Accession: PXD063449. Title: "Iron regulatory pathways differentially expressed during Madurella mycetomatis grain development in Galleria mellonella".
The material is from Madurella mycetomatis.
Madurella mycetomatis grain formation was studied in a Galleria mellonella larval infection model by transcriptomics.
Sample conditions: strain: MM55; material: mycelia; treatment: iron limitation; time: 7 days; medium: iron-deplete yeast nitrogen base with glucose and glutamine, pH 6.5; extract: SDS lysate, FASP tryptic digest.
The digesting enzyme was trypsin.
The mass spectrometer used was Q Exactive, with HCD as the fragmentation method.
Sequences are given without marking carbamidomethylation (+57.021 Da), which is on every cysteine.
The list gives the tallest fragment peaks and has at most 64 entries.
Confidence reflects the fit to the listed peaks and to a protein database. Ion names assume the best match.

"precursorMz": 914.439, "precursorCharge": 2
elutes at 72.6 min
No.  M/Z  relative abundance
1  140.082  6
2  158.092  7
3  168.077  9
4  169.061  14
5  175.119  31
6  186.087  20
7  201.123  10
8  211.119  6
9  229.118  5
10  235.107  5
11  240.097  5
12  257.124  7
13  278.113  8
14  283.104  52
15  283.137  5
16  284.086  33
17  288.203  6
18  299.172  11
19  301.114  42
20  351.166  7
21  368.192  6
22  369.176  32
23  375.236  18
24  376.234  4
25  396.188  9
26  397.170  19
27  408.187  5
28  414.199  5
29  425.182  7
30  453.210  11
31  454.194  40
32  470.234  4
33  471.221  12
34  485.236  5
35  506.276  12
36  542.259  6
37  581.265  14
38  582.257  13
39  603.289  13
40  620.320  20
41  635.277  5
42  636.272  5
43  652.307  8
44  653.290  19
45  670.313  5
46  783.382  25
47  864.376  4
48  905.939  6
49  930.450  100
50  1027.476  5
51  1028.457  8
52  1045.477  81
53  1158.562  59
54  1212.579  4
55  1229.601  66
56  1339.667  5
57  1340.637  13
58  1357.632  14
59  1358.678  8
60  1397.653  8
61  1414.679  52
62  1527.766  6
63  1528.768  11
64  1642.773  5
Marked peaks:
175.12 → y1 +R
288.20 → y2 +L
375.24 → y3 +S
506.28 → y4 +M
620.32 → y5 +N
783.38 → y6 +Y
930.45 → y7 +F
1158.56 → y9 +ID
1229.60 → y10 +A
1414.68 → y12 +GQ
1527.77 → y13 +L
186.09 → b2 +QG
301.11 → b3 +D
414.20 → b4 +L
471.22 → b5 +G
670.31 → b7 +QA
603.29 → y5-NH3
1212.58 → y10-NH3
1340.64 → y11-NH3
1397.65 → y12-NH3
168.08 → b2-H2O
169.06 → b2-NH3
283.10 → b3-H2O
284.09 → b3-NH3
396.19 → b4-H2O
397.17 → b4-NH3
453.21 → b5-H2O
454.19 → b5-NH3
581.27 → b6-H2O
582.26 → b6-NH3
652.31 → b7-H2O
653.29 → b7-NH3
1027.48 → b10-H2O
158.09 → a2
201.12 → int. SL
229.12 → int. DL
257.12 → int. GQA
278.11 → int. YN
299.17 → int. LGQ
425.18 → int. FYN
1528.77 → y13 13C
Candidates, best first: {"QGDLGQAIDFYNMSLR": "99%"}
Monoisotopic mass: 1826.8621 Da; Explained intensity: 78%; Bond coverage: 13 of 15; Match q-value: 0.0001; Residues the ladder does not order: Q1-G2, I8-D9